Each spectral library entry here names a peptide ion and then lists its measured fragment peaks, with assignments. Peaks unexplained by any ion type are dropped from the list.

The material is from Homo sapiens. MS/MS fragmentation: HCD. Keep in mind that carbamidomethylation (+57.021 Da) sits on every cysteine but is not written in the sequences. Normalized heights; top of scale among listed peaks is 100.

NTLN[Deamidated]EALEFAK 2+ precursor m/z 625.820
120.081 31 immonium F
129.103 24 y1-H2O
130.087 19 y1-NH3
147.114 31 y1
188.104 100 a2
198.088 37 b2-H2O
216.099 74 b2
218.151 31 y2
229.119 15 int(LN[Deamidated])
243.135 17 int(LE)
245.078 17 int(N[Deamidated]E)
311.173 22 b3-H2O
314.173 13 int(EAL)
316.115 51 int(N[Deamidated]EA)
358.163 15 int(LN[Deamidated]E)
365.220 67 y3
429.200 35 int(LN[Deamidated]EA)
494.263 39 y4
607.349 32 y5
678.386 36 y6
807.430 32 y7
922.458 87 y8
1035.540 38 y9
Estimated confidence: 99%